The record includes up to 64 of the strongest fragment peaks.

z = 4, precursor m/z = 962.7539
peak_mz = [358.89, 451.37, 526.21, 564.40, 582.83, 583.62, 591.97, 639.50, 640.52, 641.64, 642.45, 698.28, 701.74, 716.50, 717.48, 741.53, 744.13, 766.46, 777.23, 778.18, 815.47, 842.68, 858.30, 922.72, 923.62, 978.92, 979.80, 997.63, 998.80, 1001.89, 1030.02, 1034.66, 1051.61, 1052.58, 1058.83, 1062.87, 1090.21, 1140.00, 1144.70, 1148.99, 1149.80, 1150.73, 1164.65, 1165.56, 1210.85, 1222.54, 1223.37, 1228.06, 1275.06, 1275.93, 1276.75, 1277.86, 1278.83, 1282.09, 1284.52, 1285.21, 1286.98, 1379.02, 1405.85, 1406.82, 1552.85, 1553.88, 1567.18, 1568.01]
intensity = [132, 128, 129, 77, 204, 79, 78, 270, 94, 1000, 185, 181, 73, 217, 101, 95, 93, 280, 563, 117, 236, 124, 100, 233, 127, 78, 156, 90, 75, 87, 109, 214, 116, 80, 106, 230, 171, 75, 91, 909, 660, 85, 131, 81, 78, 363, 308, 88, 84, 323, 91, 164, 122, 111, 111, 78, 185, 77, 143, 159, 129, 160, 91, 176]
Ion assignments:
y1: 451.37
y4: 716.50
y4^2: 358.89
y9: 1282.09
y9^2: 641.64
y10^2: 698.28
y11^2: 741.53
y13^2: 842.68
y15^2: 978.92
y18^2: 1148.99
y18^3: 766.46
y19^2: 1222.54
y19^3: 815.47
b3: 564.40
b7: 1051.61
b8: 1164.65
b9: 1277.86
b10: 1405.85
b11: 1552.85
b11^2: 777.23
b19^2: 1228.06
b20^2: 1284.52
b25^2: 1567.18
y18-H2O^2: 1140.00
y14^2 or b6: 922.72
b7-NH3 or y16-H2O^2: 1034.66
y4 iso1: 717.48
b7 iso1: 1052.58
b8 iso1: 1165.56
b9 iso1: 1278.83
Candidate sequences:
  [TMTpro]-ASTDNEELLQFPLELC[Carbamidomethyl]SDSLPSHPFPPAK[TMTpro]: 0.99
Modifications: a TMTpro tag on the N-terminus, carbamidomethylation on C16 and a TMTpro tag on K29 | Share of listed intensity explained: 55% | Backbone bonds with an ion: 13 of 28 | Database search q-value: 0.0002 | Source protein: C2 domain-containing protein 5 (C2CD5, Q86YS7) | Observed mass: 3846.986 Da | Residues whose order the peaks leave open: A1-T3, D4-E7, P12-E14, L15-C16, S17-D18, P21-F25, P26-A28

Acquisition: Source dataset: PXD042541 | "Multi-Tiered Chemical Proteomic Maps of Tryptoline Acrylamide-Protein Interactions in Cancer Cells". Sample species: Homo sapiens. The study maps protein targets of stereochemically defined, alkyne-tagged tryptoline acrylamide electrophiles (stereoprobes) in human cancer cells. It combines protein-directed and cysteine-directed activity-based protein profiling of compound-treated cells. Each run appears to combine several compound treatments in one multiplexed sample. Conditions of this sample: strain: Ramos; material: cells. Proteins were cut into peptides with trypsin. Fragmentation technique: CID. Fragment tolerance: 0.5 m/z.